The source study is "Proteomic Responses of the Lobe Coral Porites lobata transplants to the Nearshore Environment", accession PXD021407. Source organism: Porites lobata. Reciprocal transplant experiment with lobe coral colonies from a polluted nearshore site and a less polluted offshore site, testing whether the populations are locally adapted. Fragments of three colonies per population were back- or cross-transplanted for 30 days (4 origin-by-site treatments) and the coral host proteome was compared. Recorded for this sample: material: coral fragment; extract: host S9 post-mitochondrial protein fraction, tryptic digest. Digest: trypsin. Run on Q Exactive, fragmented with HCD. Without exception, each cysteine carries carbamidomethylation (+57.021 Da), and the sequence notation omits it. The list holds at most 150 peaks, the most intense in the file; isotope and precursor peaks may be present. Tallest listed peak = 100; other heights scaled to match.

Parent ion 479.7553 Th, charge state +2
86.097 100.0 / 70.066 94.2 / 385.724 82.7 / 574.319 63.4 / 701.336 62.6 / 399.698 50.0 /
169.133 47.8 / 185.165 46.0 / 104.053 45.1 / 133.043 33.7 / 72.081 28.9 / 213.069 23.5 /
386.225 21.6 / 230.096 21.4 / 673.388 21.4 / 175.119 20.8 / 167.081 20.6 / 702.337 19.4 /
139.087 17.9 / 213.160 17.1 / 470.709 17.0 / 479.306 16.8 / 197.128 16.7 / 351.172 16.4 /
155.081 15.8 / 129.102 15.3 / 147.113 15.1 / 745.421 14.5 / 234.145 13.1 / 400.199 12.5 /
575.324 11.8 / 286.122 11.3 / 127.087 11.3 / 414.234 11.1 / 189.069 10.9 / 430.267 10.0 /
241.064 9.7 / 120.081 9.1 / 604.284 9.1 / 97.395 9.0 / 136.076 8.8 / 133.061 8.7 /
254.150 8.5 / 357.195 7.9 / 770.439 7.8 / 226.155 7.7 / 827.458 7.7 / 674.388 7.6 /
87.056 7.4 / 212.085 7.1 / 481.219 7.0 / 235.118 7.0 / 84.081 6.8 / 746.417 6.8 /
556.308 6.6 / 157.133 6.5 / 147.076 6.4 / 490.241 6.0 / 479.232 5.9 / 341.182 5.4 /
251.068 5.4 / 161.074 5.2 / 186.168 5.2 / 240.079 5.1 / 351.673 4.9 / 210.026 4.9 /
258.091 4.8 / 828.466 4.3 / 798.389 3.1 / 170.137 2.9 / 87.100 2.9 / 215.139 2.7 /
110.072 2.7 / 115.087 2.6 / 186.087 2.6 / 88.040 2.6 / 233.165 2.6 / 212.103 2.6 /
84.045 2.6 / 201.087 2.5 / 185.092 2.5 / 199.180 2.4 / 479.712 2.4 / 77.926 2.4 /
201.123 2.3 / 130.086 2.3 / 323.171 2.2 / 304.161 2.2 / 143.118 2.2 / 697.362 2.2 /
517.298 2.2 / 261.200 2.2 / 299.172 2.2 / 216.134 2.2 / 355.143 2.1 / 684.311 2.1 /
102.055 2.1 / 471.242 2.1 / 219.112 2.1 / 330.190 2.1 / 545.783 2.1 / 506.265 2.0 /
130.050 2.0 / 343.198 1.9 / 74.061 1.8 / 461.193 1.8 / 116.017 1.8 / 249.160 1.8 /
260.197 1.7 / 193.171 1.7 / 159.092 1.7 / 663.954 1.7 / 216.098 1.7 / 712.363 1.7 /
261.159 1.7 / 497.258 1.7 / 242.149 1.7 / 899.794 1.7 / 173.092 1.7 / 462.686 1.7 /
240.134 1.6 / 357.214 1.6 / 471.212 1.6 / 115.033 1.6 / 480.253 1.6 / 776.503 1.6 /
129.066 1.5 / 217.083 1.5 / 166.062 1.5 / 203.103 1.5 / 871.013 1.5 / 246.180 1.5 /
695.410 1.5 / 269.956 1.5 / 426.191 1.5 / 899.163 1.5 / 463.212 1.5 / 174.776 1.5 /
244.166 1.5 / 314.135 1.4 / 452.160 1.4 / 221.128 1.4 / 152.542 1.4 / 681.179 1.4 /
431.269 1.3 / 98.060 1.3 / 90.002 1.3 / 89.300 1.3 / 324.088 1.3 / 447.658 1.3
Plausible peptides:
  MGPVGSPVSK [99%]
Modified residues: none
Elemental formula: C41H71N11O13S
Precursor error: +0.7 ppm
Share of listed intensity explained: 37%
Bonds covered: 8 of 9
Precursor neutral mass: 957.496 Da
Specificity: one end was not made by the enzyme
Peaks accounted for: 70.066 -> imm P; 72.081 -> imm V; 84.081 -> imm K-NH3; 104.053 -> imm M; 129.102 -> y1-H2O; 130.086 -> y1-NH3; 147.113 -> y1; 161.074 -> a2; 189.069 -> b2; 216.134 -> y2-H2O; 234.145 -> y2; 254.150 -> internal-GPV; 286.122 -> b3; 341.182 -> internal-PVGS; 385.724 -> y8++; 386.225 -> y8++ 13C; 414.234 -> y9++; 430.267 -> y4; 431.269 -> y4 13C; 471.242 -> precursor-NH3++; 517.298 -> y5; 556.308 -> y6-H2O; 574.319 -> y6; 575.324 -> y6 13C; 673.388 -> y7; 674.388 -> y7 13C; 770.439 -> y8; 827.458 -> y9; 828.466 -> y9 13C